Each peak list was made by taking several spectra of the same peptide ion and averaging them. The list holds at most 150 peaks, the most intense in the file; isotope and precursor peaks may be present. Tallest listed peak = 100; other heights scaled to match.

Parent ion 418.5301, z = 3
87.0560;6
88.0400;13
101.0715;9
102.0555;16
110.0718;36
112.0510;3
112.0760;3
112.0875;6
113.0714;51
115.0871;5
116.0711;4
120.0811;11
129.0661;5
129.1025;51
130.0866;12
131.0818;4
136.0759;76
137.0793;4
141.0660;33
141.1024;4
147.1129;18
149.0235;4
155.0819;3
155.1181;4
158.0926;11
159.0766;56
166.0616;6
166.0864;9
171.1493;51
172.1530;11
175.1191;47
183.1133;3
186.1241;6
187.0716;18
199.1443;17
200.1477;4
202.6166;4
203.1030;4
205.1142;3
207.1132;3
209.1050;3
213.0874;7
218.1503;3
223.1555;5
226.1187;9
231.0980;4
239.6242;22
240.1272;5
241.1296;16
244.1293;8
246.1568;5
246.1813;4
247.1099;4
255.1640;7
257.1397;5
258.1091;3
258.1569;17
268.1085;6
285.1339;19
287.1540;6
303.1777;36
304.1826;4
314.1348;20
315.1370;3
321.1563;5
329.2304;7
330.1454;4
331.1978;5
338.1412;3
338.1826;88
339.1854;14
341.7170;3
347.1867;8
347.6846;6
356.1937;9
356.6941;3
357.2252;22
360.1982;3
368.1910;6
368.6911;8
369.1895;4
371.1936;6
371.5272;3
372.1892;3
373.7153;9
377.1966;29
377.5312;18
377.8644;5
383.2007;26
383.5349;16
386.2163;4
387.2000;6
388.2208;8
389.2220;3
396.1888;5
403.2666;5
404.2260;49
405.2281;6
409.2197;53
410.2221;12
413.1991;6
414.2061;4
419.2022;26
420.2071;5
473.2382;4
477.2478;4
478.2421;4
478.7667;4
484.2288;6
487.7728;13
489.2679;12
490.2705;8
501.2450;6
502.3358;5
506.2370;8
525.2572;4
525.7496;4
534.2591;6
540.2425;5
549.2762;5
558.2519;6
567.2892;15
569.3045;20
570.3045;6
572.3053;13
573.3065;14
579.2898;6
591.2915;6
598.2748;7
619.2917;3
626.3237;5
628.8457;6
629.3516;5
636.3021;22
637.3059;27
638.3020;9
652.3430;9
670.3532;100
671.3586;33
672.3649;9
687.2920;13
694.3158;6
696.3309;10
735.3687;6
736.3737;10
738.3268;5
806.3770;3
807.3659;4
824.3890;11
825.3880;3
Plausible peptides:
- DADKQEYTGAR: 99%
PTMs: none | Calculated monoisotopic mass: 1252.5684 Da | Intensity explained: 25% | Backbone bonds with an ion: 8 of 10
Peak annotations:
88.0400	a1
101.0715	imm(Q)
102.0555	imm(E)
112.0875	imm(R-17)
136.0759	imm(Y)
137.0793	imm(Y) 13C
158.0926	y1-17
159.0766	a2
175.1191	y1
187.0716	b2
202.6166	y4^2
246.1568	y2
303.1777	y3
304.1826	y3 13C
372.1892	internal-DKQ
386.2163	y4-18
387.2000	y4-17
404.2260	y4
405.2281	y4 13C
525.2572	y9-18^2
525.7496	y9-17^2
534.2591	y9^2
549.2762	y5-18
558.2519	b5
567.2892	y5
687.2920	b6
696.3309	y6
806.3770	y7-18
807.3659	y7-17
824.3890	y7
825.3880	y7 13C

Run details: The sample under study is from Escherichia coli. Fragmentation = HCD.